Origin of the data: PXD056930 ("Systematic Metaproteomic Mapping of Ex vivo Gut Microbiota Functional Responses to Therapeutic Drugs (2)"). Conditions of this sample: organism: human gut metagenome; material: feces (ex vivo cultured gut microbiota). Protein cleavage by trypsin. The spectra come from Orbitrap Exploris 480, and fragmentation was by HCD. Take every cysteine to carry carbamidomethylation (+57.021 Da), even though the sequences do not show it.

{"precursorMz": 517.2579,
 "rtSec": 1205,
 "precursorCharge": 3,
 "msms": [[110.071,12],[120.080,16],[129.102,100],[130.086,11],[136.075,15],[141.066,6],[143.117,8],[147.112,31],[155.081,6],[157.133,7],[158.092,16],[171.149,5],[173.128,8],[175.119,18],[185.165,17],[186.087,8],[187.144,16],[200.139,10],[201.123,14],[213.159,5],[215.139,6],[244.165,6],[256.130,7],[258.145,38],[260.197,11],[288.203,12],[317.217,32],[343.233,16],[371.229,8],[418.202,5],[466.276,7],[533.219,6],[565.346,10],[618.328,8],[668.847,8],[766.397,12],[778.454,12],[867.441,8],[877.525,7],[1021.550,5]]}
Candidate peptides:
- NAENDEVNVVYKR, 99%
Mods: none | Formula: C65H104N20O24 | Precursor error: -0.9 ppm | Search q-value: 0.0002 | Precursor neutral mass: 1548.752 Da
Peak labels: 175.12 is y1; 158.09 is a2; 136.08 is imm Y; 778.45 is y6; 565.35 is y4; 618.33 is y10 2+; 186.09 is b2; 466.28 is y3; 877.53 is y7